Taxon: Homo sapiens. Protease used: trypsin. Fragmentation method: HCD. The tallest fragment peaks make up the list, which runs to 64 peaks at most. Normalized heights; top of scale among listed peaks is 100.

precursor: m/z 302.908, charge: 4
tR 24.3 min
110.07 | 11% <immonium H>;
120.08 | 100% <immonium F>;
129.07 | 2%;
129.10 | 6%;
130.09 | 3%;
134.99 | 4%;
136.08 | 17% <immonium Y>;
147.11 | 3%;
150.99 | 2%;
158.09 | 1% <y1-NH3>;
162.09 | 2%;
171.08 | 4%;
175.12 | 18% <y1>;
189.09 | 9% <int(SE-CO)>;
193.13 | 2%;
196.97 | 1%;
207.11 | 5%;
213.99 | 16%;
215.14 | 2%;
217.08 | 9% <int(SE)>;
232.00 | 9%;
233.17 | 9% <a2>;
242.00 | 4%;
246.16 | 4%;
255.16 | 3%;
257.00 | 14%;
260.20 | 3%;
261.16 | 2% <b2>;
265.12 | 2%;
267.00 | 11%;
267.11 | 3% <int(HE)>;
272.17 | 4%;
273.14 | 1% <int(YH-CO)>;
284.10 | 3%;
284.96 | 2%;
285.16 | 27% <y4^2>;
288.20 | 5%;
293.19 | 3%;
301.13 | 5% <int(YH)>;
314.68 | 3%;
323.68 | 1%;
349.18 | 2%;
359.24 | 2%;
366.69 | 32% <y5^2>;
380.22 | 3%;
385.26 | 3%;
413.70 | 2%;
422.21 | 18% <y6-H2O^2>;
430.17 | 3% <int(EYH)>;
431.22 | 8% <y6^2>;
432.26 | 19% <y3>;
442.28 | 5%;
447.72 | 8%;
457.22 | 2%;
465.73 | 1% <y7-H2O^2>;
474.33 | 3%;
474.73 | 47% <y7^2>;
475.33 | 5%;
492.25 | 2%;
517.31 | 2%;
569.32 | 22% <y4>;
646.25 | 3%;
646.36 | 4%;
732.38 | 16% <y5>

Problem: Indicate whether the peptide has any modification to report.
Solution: No, there is none to report.

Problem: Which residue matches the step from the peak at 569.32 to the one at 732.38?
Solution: The distance between the peaks is 163.06, which fits the residue mass of tyrosine (Y), 163.06.

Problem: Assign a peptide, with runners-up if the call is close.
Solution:
1. LFSEYHEKR, 99%

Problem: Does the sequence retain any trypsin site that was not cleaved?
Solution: Missed cleavage count: 1; located after K8.

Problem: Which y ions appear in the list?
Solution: y1, y3, y4, y5, y6 and y7.

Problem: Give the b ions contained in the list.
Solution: b2.

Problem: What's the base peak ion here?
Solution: What appears at m/z 120.08 is immonium F, namely the immonium ion of phenylalanine.